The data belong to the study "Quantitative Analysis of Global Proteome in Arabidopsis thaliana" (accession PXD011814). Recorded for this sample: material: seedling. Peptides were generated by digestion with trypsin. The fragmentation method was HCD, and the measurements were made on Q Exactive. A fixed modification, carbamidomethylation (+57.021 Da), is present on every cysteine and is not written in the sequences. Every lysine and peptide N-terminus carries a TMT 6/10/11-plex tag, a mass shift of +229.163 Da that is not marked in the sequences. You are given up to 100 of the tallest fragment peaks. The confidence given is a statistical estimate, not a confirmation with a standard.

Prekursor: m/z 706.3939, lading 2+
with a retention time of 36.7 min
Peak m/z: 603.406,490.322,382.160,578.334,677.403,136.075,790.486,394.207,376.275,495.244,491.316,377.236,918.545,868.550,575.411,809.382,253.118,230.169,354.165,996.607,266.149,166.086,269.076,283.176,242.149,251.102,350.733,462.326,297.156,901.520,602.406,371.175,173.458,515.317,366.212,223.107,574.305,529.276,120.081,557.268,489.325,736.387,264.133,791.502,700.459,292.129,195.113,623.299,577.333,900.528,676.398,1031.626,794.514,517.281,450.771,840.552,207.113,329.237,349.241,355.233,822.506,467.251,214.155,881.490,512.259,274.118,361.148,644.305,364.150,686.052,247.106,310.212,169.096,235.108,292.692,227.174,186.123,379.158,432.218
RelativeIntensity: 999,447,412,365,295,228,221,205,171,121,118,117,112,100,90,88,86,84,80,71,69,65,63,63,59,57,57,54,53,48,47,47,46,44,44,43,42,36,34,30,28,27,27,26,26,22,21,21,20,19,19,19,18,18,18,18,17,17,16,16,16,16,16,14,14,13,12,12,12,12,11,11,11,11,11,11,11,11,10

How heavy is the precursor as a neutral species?
1410.773 Da, calculated as (m/z − 1.00728) × 2.

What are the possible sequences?
FLIPPAQYSF
Estimated confidence: confident

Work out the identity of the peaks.
166.086,y1 +F
253.118,y2 +S
809.382,y7
377.236,b1 +F
490.322,b2 +L
603.406,b3 +I
700.459,b4 +P
868.550,b6 +PA
996.607,b7 +Q
235.108,y2-18
349.241,a1
462.326,a2
575.411,a3
840.552,a6
169.096,internal-PA
195.113,internal-PP
223.107,internal-YS-28
227.174,internal-LI
251.102,internal-YS
264.133,internal-QY-28
266.149,internal-PPA
292.129,internal-QY
297.156,internal-PAQ
361.148,internal-QYS-18
379.158,internal-QYS
394.207,internal-PPAQ
557.268,internal-PPAQY
644.305,internal-PPAQYS
120.081,immonium F
136.075,immonium Y
230.169,cleaved tag

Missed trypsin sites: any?
None.

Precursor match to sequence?
Taking 706.3948 as the calculated m/z, the error equals -1.3 ppm.

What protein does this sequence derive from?
beta-galactosidase (AT9943_LOCUS13609, A0A7G2EWN3), residues 1111 to 1120; the same sequence is also encoded elsewhere (other genes: 3).